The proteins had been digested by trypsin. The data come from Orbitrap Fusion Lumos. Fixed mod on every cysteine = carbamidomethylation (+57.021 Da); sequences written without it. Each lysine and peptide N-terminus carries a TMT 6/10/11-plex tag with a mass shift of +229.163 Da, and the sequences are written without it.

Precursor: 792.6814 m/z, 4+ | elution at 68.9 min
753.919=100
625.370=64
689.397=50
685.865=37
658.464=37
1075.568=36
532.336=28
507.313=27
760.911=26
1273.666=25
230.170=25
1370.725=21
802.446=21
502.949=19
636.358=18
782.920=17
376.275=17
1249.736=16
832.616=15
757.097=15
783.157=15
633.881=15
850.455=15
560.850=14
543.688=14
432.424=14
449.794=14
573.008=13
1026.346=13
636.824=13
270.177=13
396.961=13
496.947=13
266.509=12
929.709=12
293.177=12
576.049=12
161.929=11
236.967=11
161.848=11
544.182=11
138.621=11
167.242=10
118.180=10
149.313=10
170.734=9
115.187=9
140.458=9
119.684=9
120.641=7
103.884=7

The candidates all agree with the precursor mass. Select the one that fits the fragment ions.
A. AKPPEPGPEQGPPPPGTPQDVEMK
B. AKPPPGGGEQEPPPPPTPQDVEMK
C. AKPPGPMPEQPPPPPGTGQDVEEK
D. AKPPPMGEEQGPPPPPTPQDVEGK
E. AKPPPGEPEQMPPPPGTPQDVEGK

B, sequence AKPPPGGGEQEPPPPPTPQDVEMK. b and y ions with a match: 6 for A, 17 for B, 2 for C, 2 for D and 2 for E.

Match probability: 0.99
Fragment annotation:
230.170,tag ion
376.275,y1
507.313,y2
532.336,b7 2+
560.850,b8 2+
625.370,b9 2+
636.358,y3
658.464,b2
685.865,y10 2+
689.397,b10 2+
753.919,b11 2+
782.920,y12 2+
802.446,b12 2+
850.455,y5
1075.568,y7
1249.736,b9
1273.666,y9
1370.725,y10